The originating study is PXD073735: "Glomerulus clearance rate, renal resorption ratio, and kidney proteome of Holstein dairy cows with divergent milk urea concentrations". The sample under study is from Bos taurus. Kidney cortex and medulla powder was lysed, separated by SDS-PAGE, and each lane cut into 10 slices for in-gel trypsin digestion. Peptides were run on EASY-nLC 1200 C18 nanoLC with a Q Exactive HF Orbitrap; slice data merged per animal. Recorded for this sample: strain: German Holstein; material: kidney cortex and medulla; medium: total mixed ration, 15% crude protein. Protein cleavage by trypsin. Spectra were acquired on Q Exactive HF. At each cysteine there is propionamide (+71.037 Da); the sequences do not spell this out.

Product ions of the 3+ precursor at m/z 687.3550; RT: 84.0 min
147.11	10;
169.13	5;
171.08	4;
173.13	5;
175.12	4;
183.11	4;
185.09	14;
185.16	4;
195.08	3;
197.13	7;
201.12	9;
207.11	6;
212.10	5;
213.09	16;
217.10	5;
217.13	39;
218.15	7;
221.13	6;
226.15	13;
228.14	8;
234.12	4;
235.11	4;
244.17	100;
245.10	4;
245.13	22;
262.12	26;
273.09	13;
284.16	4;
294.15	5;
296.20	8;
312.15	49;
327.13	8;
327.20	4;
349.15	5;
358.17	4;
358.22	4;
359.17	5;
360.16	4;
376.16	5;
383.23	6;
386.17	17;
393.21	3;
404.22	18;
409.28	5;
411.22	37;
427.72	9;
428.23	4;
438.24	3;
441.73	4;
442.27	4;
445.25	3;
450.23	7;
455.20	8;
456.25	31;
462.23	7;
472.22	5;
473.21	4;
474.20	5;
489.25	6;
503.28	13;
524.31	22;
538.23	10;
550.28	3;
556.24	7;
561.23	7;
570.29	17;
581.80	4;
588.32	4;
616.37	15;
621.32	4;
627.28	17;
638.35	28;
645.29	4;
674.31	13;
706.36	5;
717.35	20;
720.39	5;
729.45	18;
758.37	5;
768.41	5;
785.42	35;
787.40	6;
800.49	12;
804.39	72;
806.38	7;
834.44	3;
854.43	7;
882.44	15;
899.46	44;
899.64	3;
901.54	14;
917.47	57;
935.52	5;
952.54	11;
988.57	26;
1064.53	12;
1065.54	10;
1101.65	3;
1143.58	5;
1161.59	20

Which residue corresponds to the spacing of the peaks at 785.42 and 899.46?
The distance between the peaks is 114.04, which fits the residue mass of asparagine (N), 114.04.

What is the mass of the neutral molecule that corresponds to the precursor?
The m/z less the proton mass (1.00728), all multiplied by 3, is 2059.043 Da.

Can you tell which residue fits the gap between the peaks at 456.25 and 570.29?
The peaks are 114.04 apart, matching asparagine (N) with residue mass 114.04.

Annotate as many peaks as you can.
y1 +K at 147.11, y2 +P at 244.17, y4 +PD at 456.25, y5 +N at 570.29, y6 +F at 717.35, y7 +S at 804.39, y8 +I at 917.47, y10 +PF at 1161.59, b2 +DP at 213.09, b3 +V at 312.15, b4 +V at 411.22, b5 +L at 524.31, b6 +N at 638.35, b7 +F at 785.42, b8 +N at 899.46, b10 +PF at 1143.58, y2-18 at 226.15, y4-18 at 438.24, y8-18^2 at 450.23, b2-18 at 195.08, b3-18 at 294.15, b4-18 at 393.21, b6-17 at 621.32, b8-17 at 882.44, a2 at 185.09, a3 at 284.16, a4 at 383.23, int(PV-28) at 169.13, int(IS-28) at 173.13, int(IS-18) at 183.11, int(PV) at 197.13, int(IS) at 201.12, int(SF-28) at 207.11, int(NP) at 212.10, int(SF-18) at 217.10, int(PF-28) at 217.13, int(LN) at 228.14, int(NF-28) at 234.12, int(SF) at 235.11, int(PF) at 245.13, int(NF) at 262.12, int(PVV) at 296.20, int(NPD) at 327.13, int(VLN) at 327.20, int(SFN) at 349.15, int(FNP) at 359.17, int(NFN) at 376.16, int(PVVL) at 409.28, int(PFIS) at 445.25, int(ISFN) at 462.23, int(FNPD) at 474.20, int(LNFN) at 489.25, int(PFISFN) at 706.36

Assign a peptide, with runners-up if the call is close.
DPVVLNFNPFISFNPDPK, secure, 98%

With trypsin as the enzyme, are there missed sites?
No missed cleavages.

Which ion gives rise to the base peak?
At m/z 244.17 the ion is y2, which denotes the last 2 residues (PK), charge 1+.